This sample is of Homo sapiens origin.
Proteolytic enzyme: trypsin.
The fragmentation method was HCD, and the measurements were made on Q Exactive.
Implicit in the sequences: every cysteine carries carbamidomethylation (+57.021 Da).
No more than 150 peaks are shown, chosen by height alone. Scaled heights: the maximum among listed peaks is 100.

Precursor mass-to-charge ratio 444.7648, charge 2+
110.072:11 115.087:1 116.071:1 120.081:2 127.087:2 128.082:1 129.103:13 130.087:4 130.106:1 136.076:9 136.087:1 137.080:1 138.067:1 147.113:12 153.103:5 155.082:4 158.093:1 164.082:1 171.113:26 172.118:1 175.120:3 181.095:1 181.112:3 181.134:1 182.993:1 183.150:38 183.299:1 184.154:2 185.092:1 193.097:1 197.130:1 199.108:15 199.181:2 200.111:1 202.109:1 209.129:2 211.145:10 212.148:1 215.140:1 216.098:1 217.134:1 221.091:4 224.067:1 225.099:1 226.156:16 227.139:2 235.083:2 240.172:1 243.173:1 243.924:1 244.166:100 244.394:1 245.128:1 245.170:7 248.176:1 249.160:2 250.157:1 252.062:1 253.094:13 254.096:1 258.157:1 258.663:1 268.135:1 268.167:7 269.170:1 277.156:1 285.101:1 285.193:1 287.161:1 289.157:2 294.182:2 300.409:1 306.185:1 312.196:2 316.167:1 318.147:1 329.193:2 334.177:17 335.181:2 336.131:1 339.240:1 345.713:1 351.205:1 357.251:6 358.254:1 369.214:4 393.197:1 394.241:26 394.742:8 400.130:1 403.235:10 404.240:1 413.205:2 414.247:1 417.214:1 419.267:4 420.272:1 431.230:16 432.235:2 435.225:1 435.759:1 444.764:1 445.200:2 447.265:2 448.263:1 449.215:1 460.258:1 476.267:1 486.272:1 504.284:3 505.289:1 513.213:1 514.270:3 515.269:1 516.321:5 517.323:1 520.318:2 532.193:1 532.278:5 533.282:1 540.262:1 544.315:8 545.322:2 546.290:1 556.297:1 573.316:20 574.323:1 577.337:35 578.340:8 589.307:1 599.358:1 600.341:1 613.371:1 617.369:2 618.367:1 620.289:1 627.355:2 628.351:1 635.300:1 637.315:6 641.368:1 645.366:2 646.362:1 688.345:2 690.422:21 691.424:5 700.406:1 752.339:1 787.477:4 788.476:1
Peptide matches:
#1 TPIGYIPK: very high
Mods: none
Chemical formula: C43H69N9O11
Monoisotopic mass: 887.5117 Da
Intensity explained: 76%
Bonds covered: 7 of 7
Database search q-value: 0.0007
Protein: Phosphoenolpyruvate carboxykinase, cytosolic [GTP] (PCK1, P35558)
Protein positions: 553-560
Organism: Homo sapiens
Termini: one end was not made by the enzyme
Peak identities:
147.113: y1 +K
244.166: y2 +P
357.251: y3 +I
520.318: y4 +Y
577.337: y5 +G
690.422: y6 +I
345.713: y6^2
787.477: y7 +P
394.241: y7^2
199.108: b2 +TP
312.196: b3 +I
369.214: b4 +G
532.278: b5 +Y
645.366: b6 +I
129.103: y1-H2O
130.087: y1-NH3
226.156: y2-H2O
227.139: y2-NH3
339.240: y3-H2O
181.095: b2-H2O
294.182: b3-H2O
351.205: b4-H2O
514.270: b5-H2O
627.355: b6-H2O
171.113: a2
504.284: a5
617.369: a6
435.759: p-H2O^2
444.764: p^2
183.150: int. PI-CO
193.097: int. GY-CO
211.145: int. PI
221.091: int. GY
249.160: int. YI-CO
268.167: int. PIG
277.156: int. YI
334.177: int. IGY
431.230: int. PIGY
447.265: int. IGYI
544.315: int. PIGYI
641.368: int. PIGYIP
136.076: Y immonium
130.106: y1-H2O 13C
137.080: Y immonium 13C
172.118: a2 13C
184.154: int. PI-CO 13C
200.111: b2 13C
212.148: int. PI 13C
245.170: y2 13C
269.170: int. PIG 13C
335.181: int. IGY 13C
358.254: y3 13C
394.742: y7^2 13C
432.235: int. PIGY 13C
505.289: a5 13C
515.269: b5-H2O 13C
533.282: b5 13C
545.322: int. PIGYI 13C
578.340: y5 13C
618.367: a6 13C
691.424: y6 13C
788.476: y7 13C